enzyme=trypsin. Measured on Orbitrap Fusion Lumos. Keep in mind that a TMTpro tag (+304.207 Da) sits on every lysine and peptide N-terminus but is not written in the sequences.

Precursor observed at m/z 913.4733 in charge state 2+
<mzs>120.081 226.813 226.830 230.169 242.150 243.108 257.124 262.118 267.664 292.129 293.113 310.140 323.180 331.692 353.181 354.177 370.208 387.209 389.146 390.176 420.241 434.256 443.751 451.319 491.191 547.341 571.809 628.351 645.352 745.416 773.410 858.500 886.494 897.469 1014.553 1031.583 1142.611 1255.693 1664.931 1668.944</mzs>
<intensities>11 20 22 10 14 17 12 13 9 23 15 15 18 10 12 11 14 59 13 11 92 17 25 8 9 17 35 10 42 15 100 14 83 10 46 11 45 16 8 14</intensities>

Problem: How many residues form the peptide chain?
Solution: The peptide has 12 residues.

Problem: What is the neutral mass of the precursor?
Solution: Using (m/z − 1.00728) × 2, the mass is 1824.932 Da.

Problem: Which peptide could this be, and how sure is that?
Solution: DPQQIQQIFNQY
P(correct): 99%
Close rivals: nothing close

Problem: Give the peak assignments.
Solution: 120.081 = immonium F; 242.150 = internal QI; 243.108 = internal NQ; 257.124 = internal QQ; 262.118 = internal FN; 292.129 = y2-H2O; 293.113 = y2-NH3; 310.140 = y2; 354.177 = internal PQQ; 370.208 = internal QQI; 390.176 = internal FNQ; 420.241 = b1; 645.352 = b3; 745.416 = a4; 773.410 = b4; 858.500 = a5; 886.494 = b5; 1014.553 = b6; 1142.611 = b7; 1255.693 = b8

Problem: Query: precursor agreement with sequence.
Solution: The m/z should be 913.4738 in theory, so the error is -0.6 ppm.